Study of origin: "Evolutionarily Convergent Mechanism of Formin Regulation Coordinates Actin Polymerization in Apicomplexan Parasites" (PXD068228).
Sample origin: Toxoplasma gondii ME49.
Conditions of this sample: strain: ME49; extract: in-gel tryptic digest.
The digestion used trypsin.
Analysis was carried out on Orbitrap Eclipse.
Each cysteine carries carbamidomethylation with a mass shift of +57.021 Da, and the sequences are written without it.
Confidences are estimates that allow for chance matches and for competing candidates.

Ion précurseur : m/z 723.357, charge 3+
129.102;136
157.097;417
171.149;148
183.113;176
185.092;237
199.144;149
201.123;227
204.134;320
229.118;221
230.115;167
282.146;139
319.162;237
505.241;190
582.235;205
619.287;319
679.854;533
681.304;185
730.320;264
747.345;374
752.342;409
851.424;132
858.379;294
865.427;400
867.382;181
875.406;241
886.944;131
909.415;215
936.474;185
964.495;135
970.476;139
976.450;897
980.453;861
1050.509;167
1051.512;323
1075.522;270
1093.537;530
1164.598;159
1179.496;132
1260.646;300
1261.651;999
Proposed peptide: IDPMTHDVALVTQQNWDGK
Estimated probability: 99%
Elemental formula: C94H146N26O31S; Theoretical neutral mass: 2167.0368 Da; Cleavages seen: 12 of 18; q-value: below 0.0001; Protein's organism: Toxoplasma gondii; Precursor neutral mass: 2167.049 Da; Order taken from the database: I1-D2, P3-D7, G18-K19
Peak identities:
  129.10 y1-H2O
  201.12 a2
  204.13 y2
  229.12 b2
  230.12 TQ internal
  319.16 y3
  505.24 y4
  582.24 PMTHD internal
  619.29 y5
  679.85 y12++
  681.30 PMTHDV internal
  730.32 y6-NH3
  747.35 y6
  858.38 y7-NH3
  875.41 y7
  909.42 b8
  970.48 y17++
  976.45 y8
  980.45 b9
  1075.52 y9
  1093.54 b10